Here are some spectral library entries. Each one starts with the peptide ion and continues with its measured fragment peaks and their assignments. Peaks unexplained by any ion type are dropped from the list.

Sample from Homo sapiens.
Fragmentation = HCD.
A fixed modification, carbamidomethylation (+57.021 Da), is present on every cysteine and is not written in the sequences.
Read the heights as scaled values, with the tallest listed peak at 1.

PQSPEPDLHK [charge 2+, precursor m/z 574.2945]
110.072 = 0.475 "immonium H"
129.103 = 0.122 "y1-H2O"
130.087 = 0.081 "y1-NH3"
147.114 = 0.135 "y1"
198.125 = 0.328 "a2"
216.099 = 0.064 "internal-QS"
226.120 = 0.962 "b2"
227.104 = 0.064 "internal-PE"
251.151 = 0.188 "internal-LH"
266.163 = 0.096 "y2-H2O"
284.174 = 0.082 "y2"
296.126 = 0.084 "b3-NH3"
313.151 = 0.538 "b3"
397.260 = 0.248 "y3"
452.730 = 0.061 "y8-H2O(2+)"
463.234 = 0.132 "internal-PDLH"
501.245 = 0.064 "b9(2+)"
565.290 = 0.077 "precursor-H2O(2+)"
609.340 = 0.516 "y5"
689.333 = 0.103 "internal-PEPDLH"
835.433 = 0.665 "y7"
904.454 = 0.110 "y8-H2O"
922.464 = 1.000 "y8"
1001.477 = 0.073 "b9"
1033.508 = 0.098 "y9-NH3"
Match confidence: 0.99

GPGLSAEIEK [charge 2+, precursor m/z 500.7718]
127.087 = 0.478 "a2"
129.103 = 0.211 "y1-H2O"
130.087 = 0.176 "y1-NH3"
147.113 = 0.238 "y1"
155.082 = 0.334 "b2"
159.077 = 0.057 "internal-SA"
201.124 = 0.048 "internal-LS"
212.104 = 0.444 "b3"
243.135 = 0.047 "internal-EI"
258.146 = 0.242 "y2-H2O"
276.157 = 0.167 "y2"
288.120 = 0.138 "internal-SAE"
297.193 = 0.488 "a4"
325.188 = 0.095 "b4"
389.241 = 0.223 "y3"
401.205 = 0.068 "internal-LSAE"
472.260 = 0.268 "y9(2+)"
483.255 = 0.071 "b6"
491.767 = 0.186 "precursor-H2O(2+)"
518.283 = 0.077 "y4"
571.310 = 0.041 "y5-H2O"
589.323 = 0.249 "y5"
658.339 = 0.049 "y6-H2O"
676.354 = 1.000 "y6"
789.437 = 0.154 "y7"
828.451 = 0.046 "y8-H2O"
846.460 = 0.804 "y8"
Match confidence: 0.99

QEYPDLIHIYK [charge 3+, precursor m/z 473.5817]
102.055 = 0.123 "immonium E"
110.072 = 0.204 "immonium H"
129.102 = 0.414 "y1-H2O"
130.086 = 0.120 "y1-NH3"
136.076 = 1.000 "immonium Y"
147.113 = 0.244 "y1"
280.664 = 0.164 "y4(2+)"
310.175 = 0.141 "y2"
467.579 = 0.255 "precursor-H2O(3+)"
499.786 = 0.607 "y8(2+)"
560.317 = 0.212 "y4"
615.236 = 0.164 "b5-H2O"
673.406 = 0.108 "y5"
728.321 = 0.121 "b6-H2O"
786.485 = 0.099 "y6"
901.512 = 0.130 "y7"
Match confidence: 0.99

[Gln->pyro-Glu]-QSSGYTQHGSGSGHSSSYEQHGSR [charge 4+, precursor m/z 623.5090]
101.071 = 0.164 "immonium Q"
110.071 = 1.000 "immonium H"
136.076 = 0.714 "immonium Y"
195.088 = 0.155 "internal-HG"
228.619 = 0.315 "y4(2+)"
284.137 = 0.219 "y5-NH3(2+)"
319.172 = 0.629 "y3"
325.114 = 0.407 "b4-H2O"
343.125 = 0.471 "b4"
425.522 = 0.242 "y11(3+)"
456.232 = 0.636 "y4"
525.732 = 0.268 "y9(2+)"
540.564 = 0.199 "y16(3+)"
569.249 = 0.527 "y10(2+)"
573.997 = 0.227 "y22(4+)"
574.245 = 0.469 "y22(4+)+i"
584.286 = 0.239 "y5"
586.249 = 0.626 "y17(3+)"
619.011 = 0.222 "precursor-H2O(4+)"
619.257 = 0.633 "precursor-NH3(4+)"
619.509 = 0.434 "precursor-NH3(4+)+i"
662.619 = 0.774 "y19(3+)"
716.970 = 0.177 "y20(3+)"
717.309 = 0.299 "y20(3+)+i"
735.977 = 0.353 "y21(3+)"
810.340 = 0.404 "y16(2+)"
878.872 = 0.388 "y17(2+)"
954.364 = 0.177 "b19(2+)"
Match confidence: 0.90

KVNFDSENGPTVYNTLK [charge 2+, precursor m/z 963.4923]
129.103 = 0.757 "y1-H2O"
130.087 = 0.131 "y1-NH3"
147.113 = 0.102 "y1"
186.123 = 0.123 "internal-VN-CO"
214.119 = 0.235 "internal-VN"
260.196 = 0.157 "y2"
475.287 = 0.264 "y4"
604.312 = 0.318 "b5"
638.349 = 0.812 "y5"
833.900 = 0.214 "b15(2+)"
954.490 = 0.579 "precursor-H2O(2+)"
954.981 = 1.000 "precursor-NH3(2+)"
992.544 = 0.713 "y9"
1322.667 = 0.573 "y12"
1437.666 = 0.248 "y13"
1584.725 = 0.223 "y14"
Match confidence: 0.99